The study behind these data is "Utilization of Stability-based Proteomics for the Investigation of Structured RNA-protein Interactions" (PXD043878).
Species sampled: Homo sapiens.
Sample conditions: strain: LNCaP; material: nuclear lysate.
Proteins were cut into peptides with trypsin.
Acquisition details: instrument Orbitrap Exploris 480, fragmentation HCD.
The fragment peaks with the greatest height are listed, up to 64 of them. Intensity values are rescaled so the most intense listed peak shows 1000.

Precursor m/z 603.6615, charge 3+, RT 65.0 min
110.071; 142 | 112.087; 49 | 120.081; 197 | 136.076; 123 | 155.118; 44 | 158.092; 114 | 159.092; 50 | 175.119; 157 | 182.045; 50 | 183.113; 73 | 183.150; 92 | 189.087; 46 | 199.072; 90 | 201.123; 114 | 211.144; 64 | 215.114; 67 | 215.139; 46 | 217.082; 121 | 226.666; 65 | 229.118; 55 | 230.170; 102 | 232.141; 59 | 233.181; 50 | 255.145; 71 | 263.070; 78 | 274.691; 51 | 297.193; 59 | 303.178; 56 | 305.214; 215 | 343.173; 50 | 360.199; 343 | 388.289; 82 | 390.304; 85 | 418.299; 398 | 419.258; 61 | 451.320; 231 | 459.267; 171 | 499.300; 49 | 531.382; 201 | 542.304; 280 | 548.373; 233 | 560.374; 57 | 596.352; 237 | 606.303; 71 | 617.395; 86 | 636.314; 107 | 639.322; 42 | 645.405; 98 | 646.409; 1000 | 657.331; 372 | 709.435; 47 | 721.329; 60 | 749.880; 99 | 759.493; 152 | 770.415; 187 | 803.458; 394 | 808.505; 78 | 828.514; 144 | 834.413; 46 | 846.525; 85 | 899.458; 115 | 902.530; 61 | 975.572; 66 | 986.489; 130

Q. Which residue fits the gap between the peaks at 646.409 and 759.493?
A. The residue mass of leucine or isoleucine (L/I) is 113.084, which matches the gap of 113.084.

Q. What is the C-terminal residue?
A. R = arginine.

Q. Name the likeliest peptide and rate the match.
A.
- [TMTpro]-LLDISELDM[Oxidation]VGAGR: 99%

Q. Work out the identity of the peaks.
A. [(112.087, "imm. R-NH3"), (158.092, "y1-NH3"), (175.119, "y1"), (215.114, "y2-NH3"), (232.141, "y2"), (303.178, "y3"), (305.214, "whole tag"), (343.173, "y4-NH3"), (360.199, "y4"), (390.304, "a1"), (418.299, "b1"), (459.267, "y5"), (531.382, "b2"), (542.304, "y6-CH4SO"), (606.303, "y6"), (646.409, "b3"), (657.331, "y7-CH4SO"), (721.329, "y7"), (759.493, "b4"), (770.415, "y8-CH4SO"), (828.514, "b5-H2O"), (834.413, "y8"), (846.525, "b5"), (899.458, "y9-CH4SO"), (975.572, "b6"), (986.489, "y10-CH4SO")]

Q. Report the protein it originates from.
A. Negative elongation factor A (NELFA, Q9H3P2), residues 256 to 269.